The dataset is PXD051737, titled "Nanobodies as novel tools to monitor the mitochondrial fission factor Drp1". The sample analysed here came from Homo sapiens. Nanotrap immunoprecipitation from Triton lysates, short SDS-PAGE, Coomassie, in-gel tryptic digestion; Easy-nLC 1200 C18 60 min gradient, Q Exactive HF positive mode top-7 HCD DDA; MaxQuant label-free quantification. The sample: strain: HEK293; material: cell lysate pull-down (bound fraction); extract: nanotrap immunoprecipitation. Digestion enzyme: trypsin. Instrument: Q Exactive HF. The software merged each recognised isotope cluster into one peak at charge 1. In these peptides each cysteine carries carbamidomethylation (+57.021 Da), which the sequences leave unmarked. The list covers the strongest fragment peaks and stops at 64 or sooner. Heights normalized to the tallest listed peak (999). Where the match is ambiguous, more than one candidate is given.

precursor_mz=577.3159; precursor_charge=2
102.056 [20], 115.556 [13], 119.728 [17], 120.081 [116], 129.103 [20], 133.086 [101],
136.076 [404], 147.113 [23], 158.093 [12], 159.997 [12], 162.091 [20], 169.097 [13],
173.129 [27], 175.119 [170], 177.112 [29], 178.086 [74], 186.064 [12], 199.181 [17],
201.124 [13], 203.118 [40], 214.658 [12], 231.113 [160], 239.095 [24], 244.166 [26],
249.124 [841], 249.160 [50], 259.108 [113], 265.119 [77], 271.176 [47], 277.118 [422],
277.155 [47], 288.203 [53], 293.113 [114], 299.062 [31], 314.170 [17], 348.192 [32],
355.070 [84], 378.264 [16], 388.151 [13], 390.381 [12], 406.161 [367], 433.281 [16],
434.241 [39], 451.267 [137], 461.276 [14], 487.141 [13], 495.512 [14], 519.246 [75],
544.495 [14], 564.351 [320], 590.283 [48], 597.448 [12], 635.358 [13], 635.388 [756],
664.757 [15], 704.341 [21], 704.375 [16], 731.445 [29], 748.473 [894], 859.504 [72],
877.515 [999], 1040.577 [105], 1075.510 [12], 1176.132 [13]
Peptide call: (ac)-AYELALYLR
Conf.: 0.85
Molecular formula: C55H84N12O15
Calculated mass: 1152.6179 Da
Error: -0.6 ppm
Explained intensity: 85%
Bonds covered: 8 of 8
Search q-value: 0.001
Protein match: Isoform IIb of Profilin-2 (PFN2, P35080-2)
Residues: 128-136
Protein's organism: Homo sapiens
Observed mass: 1152.617 Da
Matched peaks: 102.056 E immonium, 136.076 Y immonium, 158.093 y1-17, 175.119 y1, 249.124 a2, 249.160 LY-28 internal, 259.108 b2-18, 265.119 YE-28 internal, 271.176 y2-17, 277.118 b2, 277.155 LY internal, 288.203 y2, 293.113 YE internal, 314.170 ELA internal, 348.192 ALY internal, 388.151 b3-18, 406.161 b3, 434.241 y3-17, 451.267 y3, 461.276 LALY internal, 519.246 b4, 564.351 y4, 590.283 b5, 635.388 y5, 731.445 y6-17, 748.473 y6, 859.504 y7-18, 877.515 y7, 1040.577 y8